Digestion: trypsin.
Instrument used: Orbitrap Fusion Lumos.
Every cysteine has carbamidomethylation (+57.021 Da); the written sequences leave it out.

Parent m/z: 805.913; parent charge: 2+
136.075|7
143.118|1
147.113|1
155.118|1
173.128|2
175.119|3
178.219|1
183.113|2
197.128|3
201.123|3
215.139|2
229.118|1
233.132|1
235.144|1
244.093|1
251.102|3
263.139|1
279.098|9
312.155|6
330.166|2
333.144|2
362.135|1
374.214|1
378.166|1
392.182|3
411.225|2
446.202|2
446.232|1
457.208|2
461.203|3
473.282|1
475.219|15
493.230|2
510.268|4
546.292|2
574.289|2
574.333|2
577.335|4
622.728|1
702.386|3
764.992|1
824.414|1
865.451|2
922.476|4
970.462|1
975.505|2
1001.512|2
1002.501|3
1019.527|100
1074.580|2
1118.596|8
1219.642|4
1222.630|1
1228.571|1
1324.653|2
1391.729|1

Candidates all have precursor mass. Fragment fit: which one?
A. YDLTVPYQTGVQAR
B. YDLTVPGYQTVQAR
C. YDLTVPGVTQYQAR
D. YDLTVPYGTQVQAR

Selected: B, YDLTVPGYQTVQAR. Matching b and y ions: 11 for A, 14 for B, 11 for C and 12 for D.

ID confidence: secure
Ion assignments:
immonium Y 136.075
int(TV-CO) 173.128
y1 175.119
int(TV-H2O) 183.113
int(VP) 197.128
int(TV) 201.123
int(LT) 215.139
int(DL) 229.118
a2 251.102
b2 279.098
int(DLT-H2O) 312.155
int(DLT) 330.166
y3 374.214
b3 392.182
int(PGYQ) 446.202
y4 473.282
b4-H2O 475.219
b4 493.230
y9^2 510.268
b5-H2O 574.289
y5 574.333
y6 702.386
y7 865.451
y8 922.476
y9-H2O 1001.512
y9-NH3 1002.501
y9 1019.527
y10 1118.596
y11 1219.642